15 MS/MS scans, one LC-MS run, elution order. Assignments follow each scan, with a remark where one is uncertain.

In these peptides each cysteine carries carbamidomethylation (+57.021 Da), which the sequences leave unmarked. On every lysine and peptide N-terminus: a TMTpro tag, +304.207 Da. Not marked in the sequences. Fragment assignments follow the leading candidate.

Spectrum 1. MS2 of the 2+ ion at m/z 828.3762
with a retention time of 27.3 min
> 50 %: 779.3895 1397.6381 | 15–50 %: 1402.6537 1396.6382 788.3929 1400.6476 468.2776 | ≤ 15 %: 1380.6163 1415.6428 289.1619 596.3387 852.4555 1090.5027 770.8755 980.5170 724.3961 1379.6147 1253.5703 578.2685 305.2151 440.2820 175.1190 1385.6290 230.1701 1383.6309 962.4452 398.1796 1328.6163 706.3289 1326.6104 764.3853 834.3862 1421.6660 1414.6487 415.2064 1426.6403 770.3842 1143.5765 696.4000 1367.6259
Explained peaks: 175.1190 [y1], 289.1619 [y3], 305.2151 [cleaved tag], 415.2064 [y5-H3PO4], 440.2820 [a1], 468.2776 [b1], 578.2685 [y6-H3PO4], 596.3387 [b2], 696.4000 [a3], 706.3289 [y7-H3PO4], 724.3961 [b3], 779.3895 [parent-H3PO4 2+], 834.3862 [y8-H3PO4], 852.4555 [b4], 962.4452 [y9-H3PO4], 980.5170 [b5], 1090.5027 [y10-H3PO4], 1143.5765 [b6]
Suggested sequence: YQQQQYGS[+79.9663]GGR [near certain]
Elemental formula: C61[13C]7H104N19[15N]2O25P
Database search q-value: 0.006
Precursor neutral mass: 1654.738 Da

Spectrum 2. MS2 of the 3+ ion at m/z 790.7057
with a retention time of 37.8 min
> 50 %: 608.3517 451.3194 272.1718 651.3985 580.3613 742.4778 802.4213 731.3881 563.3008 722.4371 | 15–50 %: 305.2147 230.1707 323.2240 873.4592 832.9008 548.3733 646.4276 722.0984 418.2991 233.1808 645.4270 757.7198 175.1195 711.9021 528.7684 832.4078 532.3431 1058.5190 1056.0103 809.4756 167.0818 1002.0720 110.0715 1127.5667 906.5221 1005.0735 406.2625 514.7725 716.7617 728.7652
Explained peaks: 305.2147 [cleaved tag], 406.2625 [a1], 451.3194 [y1], 563.3008 [b2], 580.3613 [y2], 651.3985 [y3], 722.4371 [y4], 731.3881 [b4], 802.4213 [b5], 809.4756 [y5], 873.4592 [b6], 906.5221 [y6], 1127.5667 [b10-H3PO4]
Suggested sequence: EEPAAAGS[+79.9663]GAAS[+79.9663]PSAAEK with an M+1 precursor [near certain]
Elemental formula: C81[13C]14H157N21[15N]4O40P2
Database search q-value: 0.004
Precursor neutral mass: 2369.095 Da (M+1 peak)

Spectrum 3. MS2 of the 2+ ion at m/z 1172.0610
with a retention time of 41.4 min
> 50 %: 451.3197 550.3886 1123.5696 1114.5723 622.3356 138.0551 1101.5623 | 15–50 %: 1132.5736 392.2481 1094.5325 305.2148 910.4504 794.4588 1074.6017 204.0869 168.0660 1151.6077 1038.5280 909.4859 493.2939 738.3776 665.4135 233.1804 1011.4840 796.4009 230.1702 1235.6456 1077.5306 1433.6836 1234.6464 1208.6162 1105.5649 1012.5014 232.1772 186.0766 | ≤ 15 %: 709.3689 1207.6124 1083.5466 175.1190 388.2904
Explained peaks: 305.2148 [cleaved tag], 392.2481 [b1], 451.3197 [y1], 493.2939 [b2], 550.3886 [y2], 622.3356 [b3], 665.4135 [y3], 709.3689 [b4], 794.4588 [y4], 796.4009 [b5], 909.4859 [y5], 910.4504 [b6], 1011.4840 [b7], 1038.5280 [y6], 1094.5325 [b8-H3PO4], 1151.6077 [y7], 1207.6124 [b9-H3PO4], 1208.6162 [b9-H3PO4 isotope], 1234.6464 [y8-H3PO4], 1235.6456 [y8-H3PO4 isotope], 1433.6836 [y9]
Suggested sequence: STESSNTT[+79.9663]IEDEDVK [near certain]
Elemental formula: C81[13C]14H158N19[15N]4O42P
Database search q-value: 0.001
Precursor neutral mass: 2342.107 Da

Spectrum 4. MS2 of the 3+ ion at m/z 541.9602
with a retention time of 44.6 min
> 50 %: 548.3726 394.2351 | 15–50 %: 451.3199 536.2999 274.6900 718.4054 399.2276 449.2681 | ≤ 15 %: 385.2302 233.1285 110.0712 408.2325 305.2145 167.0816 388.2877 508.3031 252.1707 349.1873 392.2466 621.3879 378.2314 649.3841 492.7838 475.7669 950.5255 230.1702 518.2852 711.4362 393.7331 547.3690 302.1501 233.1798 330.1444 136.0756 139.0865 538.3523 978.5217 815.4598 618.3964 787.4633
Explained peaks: 136.0756 [Y immonium], 274.6900 [y2 2+], 305.2145 [cleaved tag], 392.2466 [b1], 449.2681 [b2], 451.3199 [y1], 508.3031 [a3], 518.2852 [b3-H2O], 536.2999 [b3], 548.3726 [y2], 621.3879 [a4], 649.3841 [b4], 711.4362 [y3], 718.4054 [b5-H3PO4], 815.4598 [b6-H3PO4], 978.5217 [b7-H3PO4]
Suggested sequence: SGSIS[+79.9663]PYPK [near certain]
Elemental formula: C58[13C]14H117N12[15N]4O23P
Precursor neutral mass: 1622.859 Da

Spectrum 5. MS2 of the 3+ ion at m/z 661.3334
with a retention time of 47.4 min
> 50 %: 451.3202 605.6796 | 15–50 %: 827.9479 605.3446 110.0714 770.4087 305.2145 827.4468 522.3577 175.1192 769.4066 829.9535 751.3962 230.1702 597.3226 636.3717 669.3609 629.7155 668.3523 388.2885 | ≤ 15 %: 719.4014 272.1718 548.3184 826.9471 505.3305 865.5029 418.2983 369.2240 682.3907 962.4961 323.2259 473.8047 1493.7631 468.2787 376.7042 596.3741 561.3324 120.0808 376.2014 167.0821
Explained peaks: 305.2145 [cleaved tag], 451.3202 [y1], 468.2787 [b1], 505.3305 [y2-NH3], 522.3577 [y2], 597.3226 [b2], 668.3523 [b3], 682.3907 [y3], 751.3962 [b4-H2O], 769.4066 [b4]
Suggested sequence: YEATLEECCAK [near certain]
Elemental formula: C72[13C]14H138N16[15N]4O28S2
Precursor neutral mass: 1980.978 Da

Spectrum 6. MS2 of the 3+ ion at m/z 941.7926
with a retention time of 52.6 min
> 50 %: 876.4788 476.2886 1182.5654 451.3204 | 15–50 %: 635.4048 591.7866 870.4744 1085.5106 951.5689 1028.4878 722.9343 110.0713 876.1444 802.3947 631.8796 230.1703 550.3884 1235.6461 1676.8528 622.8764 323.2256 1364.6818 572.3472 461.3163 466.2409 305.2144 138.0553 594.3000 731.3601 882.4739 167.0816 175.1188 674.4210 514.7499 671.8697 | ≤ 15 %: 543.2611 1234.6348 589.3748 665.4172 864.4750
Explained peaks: 110.0713 [H immonium], 175.1188 [y1], 305.2144 [cleaved tag], 461.3163 [b1], 466.2409 [y4], 476.2886 [b6-H3PO4 2+], 514.7499 [y9 2+], 543.2611 [y10 2+], 572.3472 [b2-NH3], 589.3748 [b2], 591.7866 [y11 2+], 594.3000 [y5], 631.8796 [b9-H3PO4 2+], 671.8697 [b9-H2O 2+], 731.3601 [y6], 802.3947 [y7], 951.5689 [b6-H3PO4], 1028.4878 [y9], 1085.5106 [y10], 1182.5654 [y11], 1364.6818 [y13-H3PO4]
Suggested sequence: RQPPVS[+79.9663]PLTLS[+79.9663]PGPEAHQGFSR with an M+1 precursor [near certain]
Elemental formula: C112[13C]7H191N33[15N]2O40P2
Precursor neutral mass: 2822.356 Da (M+1 peak)

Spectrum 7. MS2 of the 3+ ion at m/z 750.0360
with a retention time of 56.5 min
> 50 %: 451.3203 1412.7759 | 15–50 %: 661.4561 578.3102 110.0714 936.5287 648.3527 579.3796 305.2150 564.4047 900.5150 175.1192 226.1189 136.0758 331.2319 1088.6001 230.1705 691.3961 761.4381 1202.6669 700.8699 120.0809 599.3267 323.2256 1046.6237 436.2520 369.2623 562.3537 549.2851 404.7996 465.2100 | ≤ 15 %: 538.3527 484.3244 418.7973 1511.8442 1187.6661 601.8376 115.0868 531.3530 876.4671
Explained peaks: 305.2150 [cleaved tag], 331.2319 [y3 2+], 451.3203 [y1], 549.2851 [b2], 564.4047 [y2], 648.3527 [b3], 661.4561 [y3], 761.4381 [b4], 876.4671 [b5]
Suggested sequence: EDVLDDDDAGS[+79.9663]APLK [near certain]
Elemental formula: C80[13C]14H153N18[15N]4O38P
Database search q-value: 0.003
Precursor neutral mass: 2247.086 Da

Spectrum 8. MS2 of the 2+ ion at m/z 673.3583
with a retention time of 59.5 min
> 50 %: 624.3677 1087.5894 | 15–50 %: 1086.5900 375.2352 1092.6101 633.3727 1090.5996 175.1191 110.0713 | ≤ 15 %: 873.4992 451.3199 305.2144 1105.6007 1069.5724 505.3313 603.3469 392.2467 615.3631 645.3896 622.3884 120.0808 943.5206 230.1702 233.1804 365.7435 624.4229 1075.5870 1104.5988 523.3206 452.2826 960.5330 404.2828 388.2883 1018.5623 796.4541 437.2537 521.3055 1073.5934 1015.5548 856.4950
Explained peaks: 175.1191 [y1], 305.2144 [cleaved tag], 375.2352 [y3], 392.2467 [b1], 505.3313 [b2], 603.3469 [y5], 624.3677 [parent-H3PO4 2+], 645.3896 [b4-H3PO4], 856.4950 [y8-H3PO4], 873.4992 [b6-H3PO4], 960.5330 [b7-H3PO4]
Suggested sequence: SLAS[+79.9663]LDSLR [near certain]
Elemental formula: C48[13C]7H98N13[15N]2O21P
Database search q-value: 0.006
Precursor neutral mass: 1344.702 Da

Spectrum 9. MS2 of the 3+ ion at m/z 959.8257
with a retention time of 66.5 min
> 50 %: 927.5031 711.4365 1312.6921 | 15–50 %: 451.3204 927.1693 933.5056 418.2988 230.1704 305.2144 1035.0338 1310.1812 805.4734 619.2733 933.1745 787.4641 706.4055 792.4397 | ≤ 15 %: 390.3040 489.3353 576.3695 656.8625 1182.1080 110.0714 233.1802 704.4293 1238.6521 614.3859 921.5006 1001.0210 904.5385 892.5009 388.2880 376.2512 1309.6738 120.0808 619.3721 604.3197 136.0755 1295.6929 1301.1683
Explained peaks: 120.0808 [F immonium], 136.0755 [Y immonium], 305.2144 [cleaved tag], 390.3040 [a1], 418.2988 [b1], 451.3204 [y1], 614.3859 [y2], 619.3721 [b3], 656.8625 [b9 2+], 706.4055 [b4], 711.4365 [y3], 787.4641 [b5-H2O], 805.4734 [b5], 892.5009 [b6], 927.1693 [parent-H3PO4 3+], 927.5031 [parent-H3PO4 3+ isotope], 1035.0338 [b17-H3PO4 2+], 1295.6929 [b9-NH3]
Suggested sequence: LSNSVSTYRPFGLGSES[+79.9663]PYK [likely]; alternatively LSNSVSTYRPFGLGS[+79.9663]ESPYK [long shot]
Positional isomers that this scan does not fully resolve.
Precursor neutral mass: 2876.455 Da

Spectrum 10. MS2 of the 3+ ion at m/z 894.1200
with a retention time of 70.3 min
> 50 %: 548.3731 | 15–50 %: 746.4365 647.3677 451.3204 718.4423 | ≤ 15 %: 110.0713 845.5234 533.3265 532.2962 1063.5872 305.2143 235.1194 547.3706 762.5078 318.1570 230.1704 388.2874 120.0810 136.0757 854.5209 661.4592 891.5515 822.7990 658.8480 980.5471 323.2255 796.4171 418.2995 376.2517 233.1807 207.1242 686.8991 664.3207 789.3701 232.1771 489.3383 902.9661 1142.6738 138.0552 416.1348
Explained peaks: 110.0713 [H immonium], 136.0757 [Y immonium], 207.1242 [internal-PH-CO], 235.1194 [internal-PH], 305.2143 [cleaved tag], 416.1348 [internal-PHT[+79.9663]], 418.2995 [b1], 451.3204 [y1], 532.2962 [b7-H3PO4 2+], 533.3265 [b2], 548.3731 [y2], 647.3677 [b3], 661.4592 [y3], 664.3207 [b9-H3PO4 2+], 718.4423 [a4], 746.4365 [b4], 762.5078 [y4], 789.3701 [b11-H3PO4 2+], 891.5515 [y5], 980.5471 [b6], 1063.5872 [b7-H3PO4]
Suggested sequence: LDNVPHT[+79.9663]PS[+79.9663]SYIETLPK with an M+1 precursor [likely]; alternatively LDNVPHT[+79.9663]PSS[+79.9663]YIETLPK with an M+1 precursor [long shot]
Positional isomers that this scan does not fully resolve.
Precursor neutral mass: 2679.338 Da (M+1 peak)

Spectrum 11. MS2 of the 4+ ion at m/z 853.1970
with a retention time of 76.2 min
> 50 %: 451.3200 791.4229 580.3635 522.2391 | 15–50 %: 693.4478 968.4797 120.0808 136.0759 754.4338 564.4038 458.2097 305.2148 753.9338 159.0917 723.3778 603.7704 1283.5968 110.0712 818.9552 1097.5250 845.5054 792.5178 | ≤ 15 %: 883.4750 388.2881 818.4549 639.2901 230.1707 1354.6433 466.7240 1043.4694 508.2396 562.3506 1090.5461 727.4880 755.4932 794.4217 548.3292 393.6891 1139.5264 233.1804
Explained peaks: 159.0917 [W immonium], 305.2148 [cleaved tag], 451.3200 [y1], 562.3506 [y2-H2O], 580.3635 [y2], 693.4478 [y3], 753.9338 [b9 2+], 754.4338 [b9 2+ isotope], 791.4229 [b6], 792.5178 [y4], 818.4549 [b10 2+], 818.9552 [b10 2+ isotope]
Suggested sequence: SGVAGDPWKEET[+79.9663]DTDLEVVLEK [toss-up]; alternatively SGVAGDPWKEETDT[+79.9663]DLEVVLEK [toss-up]
Positional isomers that this scan does not fully resolve.
Precursor neutral mass: 3408.759 Da

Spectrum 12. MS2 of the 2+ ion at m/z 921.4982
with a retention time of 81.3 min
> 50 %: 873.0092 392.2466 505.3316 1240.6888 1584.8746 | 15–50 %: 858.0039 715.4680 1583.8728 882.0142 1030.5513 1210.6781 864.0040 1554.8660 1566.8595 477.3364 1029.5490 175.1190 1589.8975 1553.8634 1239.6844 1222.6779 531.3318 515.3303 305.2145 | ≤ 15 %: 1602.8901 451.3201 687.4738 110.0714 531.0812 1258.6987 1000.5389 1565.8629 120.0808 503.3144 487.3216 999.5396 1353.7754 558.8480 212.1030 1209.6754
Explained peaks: 120.0808 [F immonium], 175.1190 [y1], 305.2145 [cleaved tag], 392.2466 [b1], 477.3364 [a2], 487.3216 [b2-H2O], 505.3316 [b2], 515.3303 [y4], 687.4738 [a4], 715.4680 [b4], 1029.5490 [y9-H3PO4], 1239.6844 [y11-H3PO4]
Suggested sequence: SLPLPNFSS[+79.9663]LNLR [toss-up]; alternatively SLPLPNFS[+79.9663]SLNLR [long shot]
Positional isomers that this scan does not fully resolve.
Precursor neutral mass: 1840.982 Da

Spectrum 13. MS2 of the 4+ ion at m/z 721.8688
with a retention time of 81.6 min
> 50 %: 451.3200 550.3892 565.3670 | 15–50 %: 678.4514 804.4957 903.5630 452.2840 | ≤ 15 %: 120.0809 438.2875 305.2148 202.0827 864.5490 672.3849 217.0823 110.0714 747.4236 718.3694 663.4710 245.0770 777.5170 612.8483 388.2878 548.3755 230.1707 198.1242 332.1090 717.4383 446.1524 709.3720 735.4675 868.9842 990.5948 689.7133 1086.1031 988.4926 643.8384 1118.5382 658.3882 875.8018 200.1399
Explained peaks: 120.0809 [F immonium], 202.0827 [internal-NS], 217.0823 [internal-SE], 245.0770 [internal-ED], 305.2148 [cleaved tag], 332.1090 [internal-SED], 446.1524 [internal-SEDN], 451.3200 [y1], 452.2840 [b1], 550.3892 [y2], 565.3670 [b2], 663.4710 [y3], 678.4514 [b3], 735.4675 [b4], 777.5170 [y4], 804.4957 [b5-H3PO4], 864.5490 [y5], 903.5630 [b6-H3PO4], 990.5948 [b7-H3PO4]
Suggested sequence: FIIGS[+79.9663]VSEDNSEDEISNLVK with an M+1 precursor [likely]; alternatively FIIGSVS[+79.9663]EDNSEDEISNLVK with an M+1 precursor [long shot]; alternatively FIIGSVSEDNS[+79.9663]EDEISNLVK with an M+1 precursor [long shot]
Positional isomers that this scan does not fully resolve.
Precursor neutral mass: 2883.446 Da (M+1 peak)

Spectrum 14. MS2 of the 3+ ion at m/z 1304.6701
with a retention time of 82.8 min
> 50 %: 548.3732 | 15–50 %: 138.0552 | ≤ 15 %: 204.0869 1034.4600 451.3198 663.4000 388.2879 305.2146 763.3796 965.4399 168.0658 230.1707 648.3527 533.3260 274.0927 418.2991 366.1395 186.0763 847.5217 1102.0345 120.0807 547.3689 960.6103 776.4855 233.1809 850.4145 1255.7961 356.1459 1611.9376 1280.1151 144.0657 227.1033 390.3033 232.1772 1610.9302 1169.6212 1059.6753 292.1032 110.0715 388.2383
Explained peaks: 120.0807 [F immonium], 227.1033 [internal-PE], 305.2146 [cleaved tag], 356.1459 [internal-PEE], 390.3033 [a1], 418.2991 [b1], 451.3198 [y1], 533.3260 [b2], 548.3732 [y2], 648.3527 [b3], 663.4000 [y3], 763.3796 [b4], 776.4855 [y4], 847.5217 [y5], 850.4145 [b5], 960.6103 [y6], 965.4399 [b6], 1034.4600 [b7-H3PO4], 1059.6753 [y7], 1102.0345 [b14-H3PO4 2+], 1255.7961 [y9], 1610.9302 [y12], 1611.9376 [y12 isotope]
Suggested sequence: LDDDSDS[+79.9663]PSFFEEKPEEPVVLALDPK with an M+1 precursor [very likely]; alternatively LDDDSDSPS[+79.9663]FFEEKPEEPVVLALDPK with an M+1 precursor [long shot]
Positional isomers that this scan does not fully resolve.
Elemental formula: C154[13C]21H272N31[15N]6O60P
Precursor neutral mass: 3910.988 Da (M+1 peak)

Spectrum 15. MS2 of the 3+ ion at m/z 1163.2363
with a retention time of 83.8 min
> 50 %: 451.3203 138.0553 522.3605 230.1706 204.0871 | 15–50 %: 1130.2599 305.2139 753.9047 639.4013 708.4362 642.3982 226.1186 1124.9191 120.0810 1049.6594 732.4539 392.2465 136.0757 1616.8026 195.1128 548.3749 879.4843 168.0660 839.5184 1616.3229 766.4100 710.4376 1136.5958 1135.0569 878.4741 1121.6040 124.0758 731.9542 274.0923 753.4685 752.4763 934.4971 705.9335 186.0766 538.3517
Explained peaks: 120.0810 [F immonium], 305.2139 [cleaved tag], 392.2465 [b1], 451.3203 [y1], 522.3605 [y2], 708.4362 [y3], 753.9047 [b11 2+], 878.4741 [b6], 1121.6040 [y8]
Suggested sequence: SGPFGQIFRPDN[+0.9840]FVFGQS[+79.9663]GAGNNWAK [likely]; alternatively SGPFGQIFRPDNFVFGQ[+0.9840]S[+79.9663]GAGNNWAK [long shot]
Precursor neutral mass: 3486.687 Da

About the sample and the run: The sample under study is from Homo sapiens. Conditions of this sample: strain: HEC-50B; material: cells; time: 12 days culture; extract: phosphopeptides (Fe-NTA enrichment); mixed conditions: wild type and MAPK14 knockout, 2D monolayer and 3D spheroid; fraction: 3. Digestion was done with trypsin. Acquired on Orbitrap Exploris 480 with HCD.